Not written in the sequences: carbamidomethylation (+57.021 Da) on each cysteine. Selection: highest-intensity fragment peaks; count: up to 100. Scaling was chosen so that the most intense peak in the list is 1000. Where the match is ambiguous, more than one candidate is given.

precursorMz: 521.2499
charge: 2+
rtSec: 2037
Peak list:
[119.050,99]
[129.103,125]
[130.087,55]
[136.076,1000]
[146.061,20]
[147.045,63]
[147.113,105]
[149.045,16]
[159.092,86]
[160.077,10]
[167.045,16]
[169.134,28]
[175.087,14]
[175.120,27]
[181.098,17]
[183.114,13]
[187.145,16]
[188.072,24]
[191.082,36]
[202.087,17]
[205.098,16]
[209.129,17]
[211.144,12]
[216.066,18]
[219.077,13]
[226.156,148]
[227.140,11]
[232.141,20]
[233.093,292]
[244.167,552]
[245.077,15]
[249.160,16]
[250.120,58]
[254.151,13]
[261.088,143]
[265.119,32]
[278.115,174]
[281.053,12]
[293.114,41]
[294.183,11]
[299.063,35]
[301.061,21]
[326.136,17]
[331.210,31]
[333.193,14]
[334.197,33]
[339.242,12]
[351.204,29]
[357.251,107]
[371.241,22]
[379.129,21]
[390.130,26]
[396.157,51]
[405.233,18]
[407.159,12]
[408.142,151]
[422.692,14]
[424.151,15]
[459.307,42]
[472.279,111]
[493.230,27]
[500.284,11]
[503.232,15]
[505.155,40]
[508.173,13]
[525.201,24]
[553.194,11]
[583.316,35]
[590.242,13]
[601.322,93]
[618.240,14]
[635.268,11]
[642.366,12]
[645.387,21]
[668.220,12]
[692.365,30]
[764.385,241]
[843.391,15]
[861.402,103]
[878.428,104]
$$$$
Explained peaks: y_1 +K = 147.113; y_2 +P = 244.167; y_3 +L = 357.251; y_4 +D = 472.279; y_5 +E = 601.322; y_6 +Y = 764.385; y_7 +N = 878.428; b_2 +YN = 278.115; y_1-H2O = 129.103; y_1-NH3 = 130.087; y_2-H2O = 226.156; y_2-NH3 = 227.140; y_3-H2O = 339.242; y_5-H2O = 583.316; y_7-NH3 = 861.402; b_2-NH3 = 261.088; b_3-NH3 = 424.151; b_4-NH3 = 553.194; b_5-NH3 = 668.220; a_2 = 250.120; internal-LP = 211.144; internal-ED = 245.077; internal-YE-CO = 265.119; internal-YE = 293.114; internal-YED-H2O = 390.130; internal-NYE = 407.159; internal-YED = 408.142; Imm-Y = 136.076
First choice: YNYEDLPK (prob. 99%)
Formula: C48H68N10O16
Calculated mass: 1040.4815 Da
Precursor error: +3.6 ppm
Cleavages seen: 7 of 7
Order taken from the database: none

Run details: The sample comes from Homo sapiens. Fragmentation: HCD.